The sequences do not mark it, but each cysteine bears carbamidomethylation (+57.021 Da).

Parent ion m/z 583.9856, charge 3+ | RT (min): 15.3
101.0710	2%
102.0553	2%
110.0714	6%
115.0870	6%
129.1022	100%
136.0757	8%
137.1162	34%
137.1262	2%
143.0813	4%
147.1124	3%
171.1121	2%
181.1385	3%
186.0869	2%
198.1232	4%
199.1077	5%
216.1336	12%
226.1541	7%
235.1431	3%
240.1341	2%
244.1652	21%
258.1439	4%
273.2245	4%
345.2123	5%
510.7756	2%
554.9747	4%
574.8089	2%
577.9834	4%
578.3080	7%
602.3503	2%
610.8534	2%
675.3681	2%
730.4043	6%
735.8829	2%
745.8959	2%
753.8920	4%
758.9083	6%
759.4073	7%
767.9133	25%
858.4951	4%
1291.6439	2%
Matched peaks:
- 129.10: y1-H2O
- 767.91: y13²⁺
- 244.17: y2
- 216.13: b2
- 578.31: p-NH3³⁺
- 759.41: y13-NH3²⁺
- 226.15: y2-H2O
- 730.40: y6
- 758.91: y13-H2O²⁺
- 199.11: b2-NH3
- 345.21: y3
- 858.50: y7
- 577.98: p-H2O³⁺
- 554.97: y14³⁺
- 198.12: b2-H2O
- 753.89: b13²⁺
- 147.11: y1
- 510.78: b9²⁺
- 101.07: immonium Q
- 102.06: immonium E
- 574.81: b10²⁺
- 675.37: y11²⁺
- 610.85: y10²⁺
- 602.35: y5
Possible peptides:
  SKGQESFKKQEKTPK: 99%
Mods: none; Elemental formula: C76H128N22O25; Calculated mass: 1748.9421 Da; Precursor error: -4.1 ppm; Intensity explained: 74%; Bond coverage: 10 of 14; Measured neutral mass: 1748.935 Da; Residues the ladder does not order: G3-Q4, S6-K8, E11-K12

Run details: Biological source: Homo sapiens. Experimental condition: material: cell lysate; method: SILAC, Q Exactive; silac pair: MCF-10A vs MCF-7. Digestion: trypsin. Ions fragmented via HCD.